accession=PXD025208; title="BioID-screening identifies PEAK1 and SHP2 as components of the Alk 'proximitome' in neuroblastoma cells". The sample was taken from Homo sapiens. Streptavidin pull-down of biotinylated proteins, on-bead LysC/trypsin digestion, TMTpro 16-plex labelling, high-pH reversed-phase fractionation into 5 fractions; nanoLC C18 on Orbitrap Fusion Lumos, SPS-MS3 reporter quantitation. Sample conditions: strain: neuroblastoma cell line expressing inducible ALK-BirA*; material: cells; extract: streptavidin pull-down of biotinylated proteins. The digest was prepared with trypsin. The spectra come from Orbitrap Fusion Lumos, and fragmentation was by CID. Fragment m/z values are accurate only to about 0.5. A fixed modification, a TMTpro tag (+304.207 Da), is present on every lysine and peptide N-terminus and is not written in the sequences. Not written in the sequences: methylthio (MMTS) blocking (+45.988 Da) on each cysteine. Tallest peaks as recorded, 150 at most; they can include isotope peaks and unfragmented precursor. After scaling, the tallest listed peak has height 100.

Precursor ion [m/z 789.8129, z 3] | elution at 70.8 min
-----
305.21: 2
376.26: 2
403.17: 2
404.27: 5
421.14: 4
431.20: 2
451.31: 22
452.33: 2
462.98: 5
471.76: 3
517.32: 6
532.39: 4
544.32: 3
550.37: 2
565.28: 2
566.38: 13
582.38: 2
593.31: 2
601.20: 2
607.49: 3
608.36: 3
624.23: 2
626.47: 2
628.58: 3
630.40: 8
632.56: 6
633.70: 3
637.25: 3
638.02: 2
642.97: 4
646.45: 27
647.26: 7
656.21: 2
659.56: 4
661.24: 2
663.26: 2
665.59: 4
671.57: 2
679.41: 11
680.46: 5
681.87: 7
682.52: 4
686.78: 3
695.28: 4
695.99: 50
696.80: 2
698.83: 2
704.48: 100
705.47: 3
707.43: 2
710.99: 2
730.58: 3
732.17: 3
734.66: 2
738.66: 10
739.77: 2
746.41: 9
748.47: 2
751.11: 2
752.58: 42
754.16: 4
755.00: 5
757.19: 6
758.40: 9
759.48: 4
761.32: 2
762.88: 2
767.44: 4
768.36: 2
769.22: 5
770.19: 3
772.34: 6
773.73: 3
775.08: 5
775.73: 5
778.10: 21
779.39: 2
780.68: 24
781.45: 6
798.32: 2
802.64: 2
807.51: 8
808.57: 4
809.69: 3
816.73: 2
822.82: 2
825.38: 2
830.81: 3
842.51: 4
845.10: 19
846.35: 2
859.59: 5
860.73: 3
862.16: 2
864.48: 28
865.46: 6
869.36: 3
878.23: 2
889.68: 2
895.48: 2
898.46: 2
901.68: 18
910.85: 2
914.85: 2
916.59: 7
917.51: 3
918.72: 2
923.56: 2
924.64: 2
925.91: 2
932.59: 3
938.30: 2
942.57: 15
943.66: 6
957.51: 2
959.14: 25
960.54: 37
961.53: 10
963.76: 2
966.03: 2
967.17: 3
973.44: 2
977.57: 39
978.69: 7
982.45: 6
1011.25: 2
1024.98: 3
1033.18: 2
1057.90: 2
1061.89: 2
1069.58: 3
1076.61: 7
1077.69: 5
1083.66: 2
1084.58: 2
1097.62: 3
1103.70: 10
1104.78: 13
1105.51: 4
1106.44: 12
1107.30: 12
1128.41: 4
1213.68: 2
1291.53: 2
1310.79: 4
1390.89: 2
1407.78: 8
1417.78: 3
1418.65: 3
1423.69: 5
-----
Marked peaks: y1 (451.31) | y2 (566.38) | y3 (679.41) | y4 (807.51) | y5 (864.48) | y6 (977.57) | y7 (1076.61) | y8 (1213.68) | y9 (1310.79) | y10 (1407.78) | y10 2+ (704.48) | b1 (404.27) | b2 (517.32) | b3 (630.40) | b4 (758.40) | b5 (859.59) | b6 (960.54) | b9 2+ (646.45) | b10 (1390.89) | b10 2+ (695.99) | b11 2+ (752.58) | b13 2+ (845.10) | b14 2+ (901.68) | b15 2+ (959.14) | b5-NH3 (842.51) | b6-H2O (942.57) | y11-NH3 2+ or y11-H2O 2+ (746.41) | y1 13C (452.33) | y3 13C (680.46) | b4 13C (759.48) | y4 13C (808.57) | b5 13C (860.73) | y5 13C (865.46) | b6-H2O 13C (943.66) | b6 13C (961.53) | y6 13C (978.69) | y7 13C (1077.69)
Best hit: VLLQTTPPHVIGQLDK
Reliability: near certain
Alternative assignments: nothing close
PTMs: only the fixed ones
Chemical formula: C96[13C]14H185N23[15N]4O29
Explained intensity: 58%
Backbone bonds with an ion: 15 of 15
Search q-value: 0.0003
Source protein: Zinc transporter 6 (SLC30A6, Q6NXT4)
Organism: Homo sapiens
Observed mass: 2366.417 Da
Order taken from the database: none